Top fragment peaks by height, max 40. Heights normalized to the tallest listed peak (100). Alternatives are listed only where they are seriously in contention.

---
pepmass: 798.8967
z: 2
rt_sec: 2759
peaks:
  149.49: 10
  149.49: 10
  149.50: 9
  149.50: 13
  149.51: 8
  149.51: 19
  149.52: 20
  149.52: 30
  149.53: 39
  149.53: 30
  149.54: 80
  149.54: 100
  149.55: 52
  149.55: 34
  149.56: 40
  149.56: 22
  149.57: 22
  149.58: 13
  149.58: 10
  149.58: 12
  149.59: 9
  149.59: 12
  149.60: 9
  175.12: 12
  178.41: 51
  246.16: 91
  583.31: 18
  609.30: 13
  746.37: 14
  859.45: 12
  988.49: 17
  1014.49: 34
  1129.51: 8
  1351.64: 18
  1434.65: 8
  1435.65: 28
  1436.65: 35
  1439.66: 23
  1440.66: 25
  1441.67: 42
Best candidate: (tmtpro)-YDYLEFTDAR (prob. 0.99)
Modifications: a TMTpro tag on the N-terminus
Chemical formula: C67[13C]7H106N14[15N]2O23
Backbone bonds with an ion: 7 of 9
Protein: Zinc finger ZZ-type and EF-hand domain-containing protein 1 (ZZEF1, O43149)
Species: Homo sapiens
Fragment assignments: 175.12 y1, 246.16 y2, 583.31 b2, 609.30 y5, 746.37 b3, 859.45 b4, 988.49 b5, 1014.49 y8, 1129.51 y9, 1351.64 b8

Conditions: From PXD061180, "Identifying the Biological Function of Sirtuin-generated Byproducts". The origin of the sample is Homo sapiens. The sample: strain: HCT116; material: cell lysate; extract: soluble fraction after 48-58 °C heat gradient; multiplexed treatments: water control, O-acetyl-ADP-ribose, ADP-ribose, nicotinamide, NAD, AMP (1 mM each). Enzyme: trypsin. The fragmentation method was HCD, and the measurements were made on Orbitrap Fusion Lumos.